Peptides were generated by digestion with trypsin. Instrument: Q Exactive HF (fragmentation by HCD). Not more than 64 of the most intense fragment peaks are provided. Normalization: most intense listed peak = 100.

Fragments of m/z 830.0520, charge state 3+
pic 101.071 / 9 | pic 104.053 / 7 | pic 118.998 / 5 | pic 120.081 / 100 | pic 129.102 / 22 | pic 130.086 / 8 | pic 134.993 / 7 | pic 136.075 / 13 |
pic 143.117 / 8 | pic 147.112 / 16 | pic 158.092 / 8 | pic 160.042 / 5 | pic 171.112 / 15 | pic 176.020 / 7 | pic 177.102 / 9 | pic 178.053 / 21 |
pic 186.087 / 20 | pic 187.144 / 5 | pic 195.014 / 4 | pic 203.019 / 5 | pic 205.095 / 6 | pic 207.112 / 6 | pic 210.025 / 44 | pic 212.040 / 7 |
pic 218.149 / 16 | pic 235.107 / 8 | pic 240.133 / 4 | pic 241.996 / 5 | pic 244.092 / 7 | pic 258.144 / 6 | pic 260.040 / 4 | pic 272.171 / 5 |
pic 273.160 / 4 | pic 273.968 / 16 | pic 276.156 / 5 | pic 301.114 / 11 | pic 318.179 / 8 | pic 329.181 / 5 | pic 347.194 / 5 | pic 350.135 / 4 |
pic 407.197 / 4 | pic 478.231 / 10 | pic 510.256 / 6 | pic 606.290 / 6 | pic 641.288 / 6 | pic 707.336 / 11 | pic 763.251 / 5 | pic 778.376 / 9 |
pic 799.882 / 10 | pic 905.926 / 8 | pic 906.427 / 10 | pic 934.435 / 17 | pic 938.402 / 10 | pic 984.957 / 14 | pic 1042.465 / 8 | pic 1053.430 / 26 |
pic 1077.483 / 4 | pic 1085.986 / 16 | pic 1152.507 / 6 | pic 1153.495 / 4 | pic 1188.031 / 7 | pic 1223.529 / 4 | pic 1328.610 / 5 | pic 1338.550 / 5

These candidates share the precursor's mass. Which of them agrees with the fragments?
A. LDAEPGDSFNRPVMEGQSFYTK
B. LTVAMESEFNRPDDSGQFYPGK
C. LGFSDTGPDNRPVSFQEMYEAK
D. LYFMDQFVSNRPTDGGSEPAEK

Select C (LGFSDTGPDNRPVSFQEMYEAK). Compare the matched b and y ions: 2 for A, 2 for B, 15 for C and 4 for D.

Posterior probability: 0.99
Fragment matches: {"y1+": 147.11, "y2+": 218.15, "y3+": 347.19, "y4+": 510.26, "y5+": 641.29, "y11+": 1328.61, "y13++": 799.88, "y15++": 905.93, "y16++": 934.44, "y17++": 984.96, "y18++": 1042.47, "y19++": 1085.99, "y21++": 1188.03, "b2+": 171.11, "b3+": 318.18, "y1-H2O+": 129.10, "y1-NH3+": 130.09, "y3-H2O+": 329.18, "y19-NH3++": 1077.48, "a2+": 143.12, "internal-GF-CO": 177.10, "internal-GF": 205.10, "internal-FS-CO": 207.11, "internal-FS": 235.11, "internal-FSD": 350.14, "Imm-Q": 101.07, "Imm-M": 104.05, "Imm-F": 120.08, "Imm-Y": 136.08, "y15++ iso1": 906.43}
Probable second peptide in the scan: NADMSEDMQQDAVDC[Carbamidomethyl]ATQAMEK, 3+, precursor 830.00. Ions: b2+ 186.09, y2+ 276.16, b3+ 301.11, y3+ 407.20, y4+ 478.23, y5+ 606.29, y6+ 707.34, b7+ 763.25, y7+ 778.38, y8+ 938.40, y9+ 1053.43, y10+ 1152.51, y11+ 1223.53